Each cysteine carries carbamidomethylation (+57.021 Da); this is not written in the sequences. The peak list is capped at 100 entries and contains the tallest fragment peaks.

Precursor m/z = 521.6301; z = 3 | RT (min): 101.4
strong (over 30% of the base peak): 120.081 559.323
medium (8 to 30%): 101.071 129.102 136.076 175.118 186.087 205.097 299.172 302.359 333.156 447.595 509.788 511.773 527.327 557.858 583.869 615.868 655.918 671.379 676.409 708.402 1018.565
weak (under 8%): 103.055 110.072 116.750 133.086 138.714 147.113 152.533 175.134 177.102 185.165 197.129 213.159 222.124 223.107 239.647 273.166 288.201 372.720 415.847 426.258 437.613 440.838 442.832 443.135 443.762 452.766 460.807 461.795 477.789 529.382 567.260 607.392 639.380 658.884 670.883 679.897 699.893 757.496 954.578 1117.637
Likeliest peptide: FGQIVNM[Oxidation]LDKLIR
Confidence: firm
Other contenders: none
Mods: oxidation on M7
Molecular formula: C70H119N19O19S
Calculated mass: 1561.8650 Da
Mass error: +2.2 ppm
Intensity explained: 69%
Bonds covered: 10 of 12
Protein's organism: Homo sapiens
Measured neutral mass: 1561.868 Da
Annotation:
immonium F 120.08
y9++ 559.32
y10++ 615.87
y8++ 509.79
y12++ 708.40
b2 205.10
y1 175.12
y9-CH4SO++ 527.33
b3 333.16
immonium Q 101.07
y8 1018.57
y11-NH3++ 671.38
int GQ 186.09
y12-CH4SO++ 676.41
y10-CH4SO++ 583.87
int GQI 299.17
y6 757.50
y4 529.38
y11++ 679.90
y9 1117.64
y12-NH3++ 699.89
a2 177.10
y7++ 452.77
y11-H2O++ 670.88
int IV-CO 185.17
y8-CH4SO++ 477.79
y2 288.20
int IV 213.16
y7-H2O++ 443.76

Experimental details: Organism of origin: Homo sapiens. Experimental condition: material: cultured breast cancer cells. Protease for the digest: trypsin. Ions fragmented via HCD.